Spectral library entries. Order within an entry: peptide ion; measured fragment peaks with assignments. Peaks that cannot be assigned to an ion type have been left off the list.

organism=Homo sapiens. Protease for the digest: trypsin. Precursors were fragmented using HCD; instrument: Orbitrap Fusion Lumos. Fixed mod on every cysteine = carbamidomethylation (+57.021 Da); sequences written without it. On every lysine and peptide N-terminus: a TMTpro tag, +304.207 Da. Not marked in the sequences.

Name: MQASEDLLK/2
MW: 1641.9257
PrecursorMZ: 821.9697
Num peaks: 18
305.214 27 cleaved tag
408.260 10 a1+
436.255 56 b1+
451.320 83 y1+
564.313 49 b2+
564.404 34 y2+
635.351 32 b3+
677.488 44 y3+
792.515 23 y4+
812.966 14 parent-H2O++
851.426 15 b5+
966.452 100 b6+
1008.588 20 y6+
1079.535 54 b7+
1079.628 18 y7+
1190.663 9 y8-NH3+
1192.618 53 b8+
1207.686 25 y8+
How sure: almost certain, 99%

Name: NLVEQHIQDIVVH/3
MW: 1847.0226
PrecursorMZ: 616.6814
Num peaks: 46
110.071 63 imm H
156.077 100 y1+
223.155 3 int HI-CO
237.135 5 y2-H2O+
240.098 2 int EQ-H2O
244.093 4 int QD
251.150 3 int HI
255.145 25 y2+
258.109 2 int EQ
305.214 2 cleaved tag
328.187 2 int DIV
354.214 4 y3+
357.177 9 int VEQ
419.258 11 b1+
456.245 6 int QDIV
467.297 3 y4+
470.260 3 int LVEQ
480.767 2 y8++
494.236 6 int VEQH
504.347 3 a2+
504.776 2 b6-NH3++
513.289 33 b6++
532.342 24 b2+
569.831 12 b7++
570.332 13 b7++ isotope
603.415 2 a3+
631.410 18 b3+
633.860 9 b8++
682.862 7 b9-NH3++
691.373 70 b9++
693.357 3 y6-NH3+
706.387 4 y12-H2O++
710.383 4 y6+
732.457 4 a4+
747.916 15 b10++
748.416 21 b10++ isotope
760.452 21 b4+
797.449 6 b11++
797.950 8 b11++ isotope
805.456 2 y7-H2O+
823.467 5 y7+
860.515 3 a5+
888.510 39 b5+
960.525 2 y8+
961.526 2 y8+ isotope
1025.568 6 b6+
How sure: almost certain, 99%

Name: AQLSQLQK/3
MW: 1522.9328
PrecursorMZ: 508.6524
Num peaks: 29
198.087 4 int SQ-H2O
214.155 3 int QL-CO
216.097 11 int SQ
226.163 3 y1++
242.149 6 int QL
281.679 6 y2-NH3++
305.214 13 cleaved tag
311.171 3 int QLS-H2O
329.181 3 int QLS
348.256 3 a1+
376.251 35 b1+
451.320 68 y1+
476.315 5 a2+
504.310 100 b2+
561.368 8 y2-H2O+
562.352 26 y2-NH3+
579.378 52 y2+
589.399 8 a3+
617.394 41 b3+
676.432 3 a4+
686.415 22 b4-H2O+
692.462 22 y3+
704.427 20 b4+
803.493 5 y4-NH3+
804.493 6 a5+
814.474 9 b5-H2O+
832.485 23 b5+
945.568 2 b6+
946.572 2 b6+ isotope
How sure: almost certain, 99%

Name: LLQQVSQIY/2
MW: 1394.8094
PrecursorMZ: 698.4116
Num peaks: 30
136.076 4 imm Y
182.081 7 y1+
200.139 2 int QV-CO
214.155 4 int LQ-CO
216.098 25 int SQ
228.134 4 int QV
242.150 6 int LQ
257.124 7 int QQ
295.165 13 y2+
297.156 9 int QVS-H2O
305.215 6 cleaved tag
315.166 5 int QVS
329.182 5 int SQI
370.209 3 int LQQ
390.304 6 a1+
405.213 3 y3-H2O+
418.299 47 b1+
531.383 68 b2+
631.447 4 a3+
659.441 76 b3+
759.505 6 a4+
770.472 3 b4-NH3+
787.500 100 b4+
858.574 5 a5+
886.568 28 b5+
955.589 17 b6-H2O+
973.600 16 b6+
1073.664 3 a7+
1083.647 9 b7-H2O+
1101.658 13 b7+
How sure: almost certain, 99%

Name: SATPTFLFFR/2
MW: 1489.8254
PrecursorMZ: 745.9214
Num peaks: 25
120.081 80 imm F
158.092 15 y1-NH3+
175.119 86 y1+
305.161 48 y2-NH3+
322.188 22 y2+
346.176 16 int PTF
392.247 50 b1+
452.229 26 y3-NH3+
463.284 35 b2+
469.256 23 y3+
564.332 93 b3+
565.312 13 y4-NH3+
582.340 18 y4+
606.330 20 int PTFLF
729.409 15 y5+
736.915 40 parent-H2O++
762.432 48 b5+
881.506 16 a6+
909.500 76 b6+
910.484 34 y7-NH3+
927.508 100 y7+
1022.585 54 b7+
1028.560 47 y8+
1099.594 48 y9+
1169.653 32 b8+
How sure: almost certain, 99%